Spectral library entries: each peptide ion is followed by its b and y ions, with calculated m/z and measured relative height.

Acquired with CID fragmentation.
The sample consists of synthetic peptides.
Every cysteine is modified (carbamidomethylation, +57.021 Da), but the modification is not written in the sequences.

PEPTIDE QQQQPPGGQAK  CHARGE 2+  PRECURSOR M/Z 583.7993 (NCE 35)
218.150	1 y2+,
257.124	8 b2+,
279.156	1 y6++,
385.183	7 b3+,
403.230	2 y4+,
460.251	5 y5+,
513.242	8 b4+,
557.304	8 y6+,
654.357	100 y7+,
764.369	2 b7+,
782.416	7 y8+,
821.390	1 b8+,
910.474	4 y9+,
949.449	1 b9+,
1020.486	3 b10+,
1038.533	1 y10+

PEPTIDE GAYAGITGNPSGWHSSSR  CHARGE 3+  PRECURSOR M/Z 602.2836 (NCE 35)
175.095	1 y3++,
175.119	1 y1+,
262.151	1 y2+,
287.141	1 y5++,
292.129	11 b3+,
349.183	1 y3+,
363.166	12 b4+,
380.180	1 y6++,
408.691	1 y7++,
420.188	7 b5+,
436.215	1 y4+,
500.733	10 y9++,
533.272	19 b6+,
557.755	7 y10++,
573.274	1 y5+,
586.266	50 y11++,
634.320	25 b7+,
636.789	77 y12++,
691.341	3 b8+,
693.331	16 y13++,
721.842	100 y14++,
757.361	28 y15++,
759.353	1 y6+,
772.350	1 b16++,
805.384	2 b9+,
815.866	1 b17++,
816.375	1 y7+,
838.892	4 y16++,
874.411	1 y17++,
903.407	1 y8+,
989.469	1 b11+,
1000.460	1 y9+,
1046.490	1 b12+,
1114.502	1 y10+,
1171.524	1 y11+,
1232.569	1 b13+

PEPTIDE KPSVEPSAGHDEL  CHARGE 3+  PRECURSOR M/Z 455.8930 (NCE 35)
132.102	3 y1+,
157.097	1 b3++,
226.155	3 b2+,
257.119	2 y4++,
261.145	1 y2+,
271.153	5 b5++,
313.187	1 b3+,
319.679	4 b6++,
321.148	11 y6++,
363.195	21 b7++,
364.664	2 y7++,
376.171	4 y3+,
398.714	13 b8++,
412.255	14 b4+,
413.190	64 y8++,
427.224	2 b9++,
477.712	2 y9++,
495.754	1 b10++,
513.230	2 y4+,
527.246	1 y10++,
541.298	39 b5+,
553.267	2 b11++,
570.252	21 y5+,
617.789	100 b12++,
619.288	7 y12++,
638.351	1 b6+,
641.289	16 y6+,
725.383	4 b7+,
728.321	4 y7+,
796.420	1 b8+,
825.374	4 y8+,
954.416	1 y9+

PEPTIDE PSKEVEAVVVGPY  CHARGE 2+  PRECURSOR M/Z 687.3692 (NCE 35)
279.134	61 y2+,
313.187	3 b3+,
336.155	68 y3+,
371.193	1 b7++,
420.727	2 b8++,
435.224	26 y4+,
442.230	3 b4+,
470.261	3 b9++,
519.795	1 b10++,
534.292	59 y5+,
541.298	12 b5+,
548.306	1 b11++,
595.327	1 y11++,
596.832	2 b12++,
633.361	15 y6+,
670.341	18 b6+,
704.398	5 y7+,
741.378	23 b7+,
833.440	7 y8+,
840.446	100 b8+,
932.509	1 y9+,
939.515	67 b9+,
1038.583	100 b10+,
1061.551	1 y10+,
1095.604	46 b11+,
1189.646	1 y11+,
1192.657	1 b12+,
1276.678	1 y12+